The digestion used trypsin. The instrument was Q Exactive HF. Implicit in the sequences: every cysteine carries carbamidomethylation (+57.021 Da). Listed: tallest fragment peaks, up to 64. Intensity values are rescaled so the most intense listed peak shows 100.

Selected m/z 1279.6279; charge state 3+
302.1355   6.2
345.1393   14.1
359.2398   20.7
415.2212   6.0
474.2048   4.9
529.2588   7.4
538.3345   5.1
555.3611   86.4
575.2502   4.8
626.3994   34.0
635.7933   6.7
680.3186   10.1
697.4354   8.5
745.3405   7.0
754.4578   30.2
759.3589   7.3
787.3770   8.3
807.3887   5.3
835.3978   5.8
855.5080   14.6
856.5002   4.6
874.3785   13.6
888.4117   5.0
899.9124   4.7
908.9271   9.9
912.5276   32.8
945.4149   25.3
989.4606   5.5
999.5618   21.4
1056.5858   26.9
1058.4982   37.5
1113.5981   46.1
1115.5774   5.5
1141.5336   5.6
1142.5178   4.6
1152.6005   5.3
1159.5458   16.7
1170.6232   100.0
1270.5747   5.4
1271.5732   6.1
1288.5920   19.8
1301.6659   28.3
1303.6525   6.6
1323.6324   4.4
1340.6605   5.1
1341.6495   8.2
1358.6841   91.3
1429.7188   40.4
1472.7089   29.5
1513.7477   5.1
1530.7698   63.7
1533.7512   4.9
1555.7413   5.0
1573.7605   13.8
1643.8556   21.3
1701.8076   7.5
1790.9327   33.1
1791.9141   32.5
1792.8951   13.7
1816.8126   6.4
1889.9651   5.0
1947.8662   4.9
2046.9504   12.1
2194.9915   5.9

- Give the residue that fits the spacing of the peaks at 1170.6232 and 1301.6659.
  The gap comes to 131.0427. The residue that fits is methionine (M), residue mass 131.0405.

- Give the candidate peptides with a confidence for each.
  KAAEESEEALTEALTGADMVFITAGMGGGSGTGAAPVIAR (99%)

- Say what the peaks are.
  359.2398 [y_3], 555.3611 [y_5], 626.3994 [y_6], 697.4354 [y_7], 754.4578 [y_8], 855.5080 [y_9], 912.5276 [y_10], 999.5618 [y_11], 1056.5858 [y_12], 1113.5981 [y_13], 1170.6232 [y_14], 1301.6659 [y_15], 1358.6841 [y_16], 1429.7188 [y_17], 1530.7698 [y_18], 1643.8556 [y_19], 1790.9327 [y_20], 529.2588 [b_5], 745.3405 [b_7], 874.3785 [b_8], 945.4149 [b_9], 1058.4982 [b_10], 1159.5458 [b_11], 1288.5920 [b_12], 680.3186 [b_13^2+], 1472.7089 [b_14], 1573.7605 [b_15], 787.3770 [b_15^2+], 1701.8076 [b_17], 908.9271 [b_18^2+], 1947.8662 [b_19], 2046.9504 [b_20], 538.3345 [y_5-17], 1152.6005 [y_14-18], 1340.6605 [y_16-18], 1341.6495 [y_16-17], 1513.7477 [y_18-17], 1141.5336 [b_11-18], 1142.5178 [b_11-17], 1270.5747 [b_12-18], 1271.5732 [b_12-17], 635.7933 [b_12-18^2+], 1555.7413 [b_15-18], 807.3887 [b_16-17^2+], 899.9124 [b_18-18^2+], 302.1355 [internal TEA], 345.1393 [internal TGAD], 415.2212 [internal EALT]

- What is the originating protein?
  Cell division protein FtsZ (ftsZ, A0AAX1K0U4), residues 81 to 120.